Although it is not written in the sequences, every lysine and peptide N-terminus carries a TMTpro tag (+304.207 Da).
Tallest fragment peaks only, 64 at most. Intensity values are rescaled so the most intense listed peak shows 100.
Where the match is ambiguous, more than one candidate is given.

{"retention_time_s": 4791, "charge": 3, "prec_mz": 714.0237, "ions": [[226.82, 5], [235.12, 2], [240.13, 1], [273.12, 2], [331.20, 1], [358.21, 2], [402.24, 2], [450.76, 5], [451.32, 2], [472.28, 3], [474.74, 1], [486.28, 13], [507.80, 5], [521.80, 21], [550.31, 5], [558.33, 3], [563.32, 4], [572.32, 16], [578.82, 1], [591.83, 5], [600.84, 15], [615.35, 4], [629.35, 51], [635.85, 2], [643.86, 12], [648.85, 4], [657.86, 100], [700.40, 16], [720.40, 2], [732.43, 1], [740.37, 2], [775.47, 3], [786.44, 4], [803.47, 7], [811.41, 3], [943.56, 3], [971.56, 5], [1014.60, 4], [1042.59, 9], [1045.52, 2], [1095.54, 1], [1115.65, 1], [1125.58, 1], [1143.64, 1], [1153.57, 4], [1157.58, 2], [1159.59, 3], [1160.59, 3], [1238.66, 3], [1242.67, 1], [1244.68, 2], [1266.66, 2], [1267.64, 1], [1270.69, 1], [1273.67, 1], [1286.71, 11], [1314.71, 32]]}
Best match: TWGAPYDPHAFLSSMR
Confidence: 0.90
Modified residues: only the fixed ones; Molecular formula: C92[13C]7H143N23[15N]2O26S; Precursor error: -1.9 ppm; Share of listed intensity explained: 3%; Backbone bonds with an ion: 5 of 15; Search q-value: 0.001
Fragment assignments: 740.37: y6; 811.41: y7; 474.74: y8^2+; 1045.52: y9; 720.40: b4; 1095.54: b7

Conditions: Digestion protease: trypsin. Tandem mass spectra were obtained on Orbitrap Fusion Lumos.